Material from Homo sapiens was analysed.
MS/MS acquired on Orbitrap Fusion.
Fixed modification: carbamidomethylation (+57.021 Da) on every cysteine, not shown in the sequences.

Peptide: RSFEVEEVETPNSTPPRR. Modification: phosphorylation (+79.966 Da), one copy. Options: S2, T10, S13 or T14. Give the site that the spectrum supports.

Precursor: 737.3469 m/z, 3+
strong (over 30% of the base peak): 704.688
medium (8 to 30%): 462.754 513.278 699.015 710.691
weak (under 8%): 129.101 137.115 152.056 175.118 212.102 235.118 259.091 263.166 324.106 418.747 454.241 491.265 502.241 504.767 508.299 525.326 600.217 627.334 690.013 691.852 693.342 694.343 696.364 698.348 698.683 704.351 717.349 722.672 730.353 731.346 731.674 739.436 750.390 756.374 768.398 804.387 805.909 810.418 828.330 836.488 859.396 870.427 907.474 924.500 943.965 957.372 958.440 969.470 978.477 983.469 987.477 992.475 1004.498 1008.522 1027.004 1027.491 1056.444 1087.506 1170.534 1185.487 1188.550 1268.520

Localization to S2 is in line with y9++ at 513.278, y11++ at 627.334 and y16++ at 943.965; localization to T10 is not. The site that agrees with y8++ at 462.754, y9++ at 513.278 and y11++ at 627.334 is S2 and not S13. The ions y8++ at 462.754, y9++ at 513.278 and y11++ at 627.334 fit S2 and not T14. The modification lies on S2, hence RS[Phospho]FEVEEVETPNSTPPRR.

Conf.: 99%
Ions assigned: 175.118 y1, 525.326 y4, 263.166 y4++, 924.500 y8, 462.754 y8++, 513.278 y9++, 627.334 y11++, 691.852 y12++, 756.374 y13++, 805.909 y14++, 870.427 y15++, 943.965 y16++, 324.106 b2, 600.217 b4, 828.330 b6, 957.372 b7, 1056.444 b8, 1185.487 b9, 508.299 y4-NH3, 810.418 y7-NH3, 907.474 y8-NH3, 454.241 y8-NH3++, 1008.522 y9-NH3, 504.767 y9-NH3++, 978.477 y17-H3PO4++, 502.241 b4-H3PO4, 730.353 b6-H3PO4, 859.396 b7-H3PO4, 1087.506 b9-H3PO4, 1188.550 b10-H3PO4, 1268.520 b10-H2O, 969.470 b17-H3PO4++, 704.688 prec-H3PO4+++, 731.346 prec-H2O+++, 731.674 prec-NH3+++, 212.102 int PN, 259.091 int EE